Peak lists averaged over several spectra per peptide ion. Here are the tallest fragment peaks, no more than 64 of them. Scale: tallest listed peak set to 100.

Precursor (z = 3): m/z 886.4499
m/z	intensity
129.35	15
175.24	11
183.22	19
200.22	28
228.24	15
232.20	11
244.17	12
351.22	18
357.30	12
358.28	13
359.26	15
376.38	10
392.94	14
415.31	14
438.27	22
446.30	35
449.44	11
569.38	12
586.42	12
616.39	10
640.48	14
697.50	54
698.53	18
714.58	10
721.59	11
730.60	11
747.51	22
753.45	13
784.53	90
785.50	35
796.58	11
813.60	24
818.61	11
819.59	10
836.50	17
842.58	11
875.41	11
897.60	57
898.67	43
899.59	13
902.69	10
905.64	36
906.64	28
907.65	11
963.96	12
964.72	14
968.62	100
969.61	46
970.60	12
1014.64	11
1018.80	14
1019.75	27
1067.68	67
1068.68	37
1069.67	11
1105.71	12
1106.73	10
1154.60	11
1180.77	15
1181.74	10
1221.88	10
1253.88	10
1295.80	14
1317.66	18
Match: QVFGK[Acetyl]Q[Deamidated]MGLSDQDIVALSGGHTLGR (0.99)
Chemical formula: C114H185N33O38S; Theoretical neutral mass: 2656.3279 Da; Backbone bonds with an ion: 14 of 24; Residues whose order the peaks leave open: Q1-V2, F3-Q6, M7-L9, S10-Q12, G20-H21, T22-L23
Fragment matches: 175.24 (y1), 200.22 (a2), 228.24 (b2), 232.20 (y2), 357.30 (b3-18), 358.28 (b3-17), 392.94 (y8(2+)), 415.31 (b4-17), 446.30 (y4), 449.44 (y9(2+)), 640.48 (y6), 697.50 (y7), 698.53 (y7 iso1), 730.60 (b13-18(2+)), 784.53 (y8), 785.50 (y8 iso1), 813.60 (y16(2+)), 836.50 (b15-18(2+)), 897.60 (y9), 963.96 (y19(2+)), 968.62 (y10), 969.61 (y10 iso1), 1014.64 (b9-18), 1019.75 (y20-18(2+)), 1067.68 (y11), 1068.68 (y11 iso1), 1180.77 (y12), 1181.74 (y12 iso1), 1295.80 (y13)

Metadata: This sample is of Zea mays origin. Fragmentation | HCD. Fragments were measured at unit resolution, so match them within 0.5 m/z.